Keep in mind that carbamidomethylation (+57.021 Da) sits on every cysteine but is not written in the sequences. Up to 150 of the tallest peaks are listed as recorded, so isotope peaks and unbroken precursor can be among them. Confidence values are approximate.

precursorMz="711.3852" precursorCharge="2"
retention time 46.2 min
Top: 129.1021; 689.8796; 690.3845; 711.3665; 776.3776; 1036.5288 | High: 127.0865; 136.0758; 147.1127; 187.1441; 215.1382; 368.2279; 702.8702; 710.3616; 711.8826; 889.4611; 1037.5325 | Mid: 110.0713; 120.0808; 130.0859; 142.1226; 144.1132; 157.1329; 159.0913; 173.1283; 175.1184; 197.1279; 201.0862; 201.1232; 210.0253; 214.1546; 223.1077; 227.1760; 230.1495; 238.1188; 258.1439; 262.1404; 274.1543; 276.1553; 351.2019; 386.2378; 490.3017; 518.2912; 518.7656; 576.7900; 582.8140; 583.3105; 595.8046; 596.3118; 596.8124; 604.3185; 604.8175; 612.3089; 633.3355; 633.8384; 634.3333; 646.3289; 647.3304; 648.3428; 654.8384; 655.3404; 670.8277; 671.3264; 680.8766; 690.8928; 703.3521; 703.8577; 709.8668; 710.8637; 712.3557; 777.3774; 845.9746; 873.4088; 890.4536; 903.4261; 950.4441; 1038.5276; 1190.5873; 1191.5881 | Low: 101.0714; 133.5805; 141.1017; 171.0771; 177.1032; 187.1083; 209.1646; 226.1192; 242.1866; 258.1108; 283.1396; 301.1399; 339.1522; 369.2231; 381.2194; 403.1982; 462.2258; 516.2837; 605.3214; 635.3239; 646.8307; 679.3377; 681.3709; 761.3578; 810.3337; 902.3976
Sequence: (+43.01)-ITKFIEENKEK
Reliability: fair
Competing matches: ITK(+43.01)FIEENKEK (speculative)
These differ only in where the modification sits.
Organism: Homo sapiens
Fragment annotation under the best match:
ion	m/z
y1+	147.1127
y2+	276.1553
y4+	518.2912
y5+	647.3304
y6+	776.3776
y7+	889.4611
y8+	1036.5288
y8++	518.7656
y9++	582.8140
y10++	633.3355
b2+	258.1439
b3+	386.2378
y1-NH3+	130.0859
b3-H2O+	368.2279
b4-NH3+	516.2837
a1+	129.1021
a2+	230.1495
precursor-NH3++	702.8702
TKFI internal	490.3017
imm. F	120.0808
y9++ isotope	583.3105
y10++ isotope	633.8384
y6+ isotope	777.3774
y8+ isotope	1037.5325
y8+ 2nd isotope	1038.5276

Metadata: This sample is of Homo sapiens origin. Experimental condition: strain: LoVo. Enzyme used for proteolysis: trypsin. The data were collected using HCD fragmentation.